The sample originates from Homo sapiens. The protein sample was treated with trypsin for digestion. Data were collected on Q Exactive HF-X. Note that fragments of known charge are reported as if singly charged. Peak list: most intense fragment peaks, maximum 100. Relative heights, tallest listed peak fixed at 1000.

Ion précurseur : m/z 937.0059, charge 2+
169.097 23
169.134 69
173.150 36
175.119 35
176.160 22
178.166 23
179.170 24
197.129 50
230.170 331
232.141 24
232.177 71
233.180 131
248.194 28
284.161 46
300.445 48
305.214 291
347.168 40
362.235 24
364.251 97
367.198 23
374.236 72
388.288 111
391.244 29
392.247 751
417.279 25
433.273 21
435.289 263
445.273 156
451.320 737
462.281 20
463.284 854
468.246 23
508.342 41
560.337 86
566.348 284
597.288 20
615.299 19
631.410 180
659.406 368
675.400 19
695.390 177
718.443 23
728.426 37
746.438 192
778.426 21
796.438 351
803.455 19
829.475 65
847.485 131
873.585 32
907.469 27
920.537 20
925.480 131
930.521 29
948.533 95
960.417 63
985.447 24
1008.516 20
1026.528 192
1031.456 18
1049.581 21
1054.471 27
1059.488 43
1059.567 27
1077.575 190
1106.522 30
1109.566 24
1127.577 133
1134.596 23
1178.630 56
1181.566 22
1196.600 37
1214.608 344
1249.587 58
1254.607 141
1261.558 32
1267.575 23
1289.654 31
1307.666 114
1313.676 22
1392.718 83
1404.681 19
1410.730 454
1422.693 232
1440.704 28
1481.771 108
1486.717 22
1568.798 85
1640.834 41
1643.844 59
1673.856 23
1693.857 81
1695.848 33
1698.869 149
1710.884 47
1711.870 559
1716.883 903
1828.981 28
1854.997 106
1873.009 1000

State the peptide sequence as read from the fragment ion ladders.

Taking the precursor at m/z 937.0059 with its charge of 2+, we get a neutral mass of 1871.997 Da.

From the C-terminus, the y series, with water plus one proton (19.018) as its origin:
y1 451.320: +432.302 = K(+304.21)
y2 566.348: +115.028 = D
y3 695.390: +129.042 = E
y4 796.438: +101.048 = T
y5 925.480: +129.042 = E
y6 1026.528: +101.048 = T
y7 1127.577: +101.049 = T
y8 1214.608: +87.031 = S
y9 1313.676: +99.068 = V
y10 1410.730: +97.054 = P
y11 1481.771: +71.041 = A
Gap between the last y ion and the whole peptide (MH+): 391.23 = S with the terminal +304.21

b series, N-terminal residue first, counted from a proton (1.007):
b1 392.247: +391.240 = S with the terminal +304.21
b2 463.284: +71.037 = A
b3 560.337: +97.053 = P
b4 659.406: +99.069 = V
b5 746.438: +87.032 = S
b6 847.485: +101.047 = T
b7 948.533: +101.048 = T
b8 1077.575: +129.042 = E
b9 1178.630: +101.055 = T
b10 1307.666: +129.036 = E
b11 1422.693: +115.027 = D
From the last b ion to the whole peptide (MH+, less water): 432.30 = K(+304.21)

Result: [TMTpro]-SAPVSTTETEDK[TMTpro], 1871.997 Da (calculated).

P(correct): 0.99
Identified fragments: 451.320 = y_1 | 566.348 = y_2 | 695.390 = y_3 | 796.438 = y_4 | 925.480 = y_5 | 1026.528 = y_6 | 1127.577 = y_7 | 1214.608 = y_8 | 1313.676 = y_9 | 1410.730 = y_10 | 1481.771 = y_11 | 392.247 = b_1 | 463.284 = b_2 | 560.337 = b_3 | 659.406 = b_4 | 746.438 = b_5 | 847.485 = b_6 | 948.533 = b_7 | 1077.575 = b_8 | 1178.630 = b_9 | 1307.666 = b_10 | 1422.693 = b_11 | 778.426 = y_4-H2O | 907.469 = y_5-H2O | 1008.516 = y_6-H2O | 1109.566 = y_7-H2O | 1196.600 = y_8-H2O | 1392.718 = y_10-H2O | 445.273 = b_2-H2O | 728.426 = b_5-H2O | 829.475 = b_6-H2O | 930.521 = b_7-H2O | 1059.567 = b_8-H2O | 1289.654 = b_10-H2O | 1404.681 = b_11-H2O | 364.251 = a_1 | 435.289 = a_2 | 631.410 = a_4 | 718.443 = a_5 | 920.537 = a_7 | 1049.581 = a_8 | 1873.009 = parent | 169.097 = internal AP | 169.134 = internal PV-CO | 197.129 = internal PV | 284.161 = internal PVS | 615.299 = internal PVSTTE | 305.214 = cleaved tag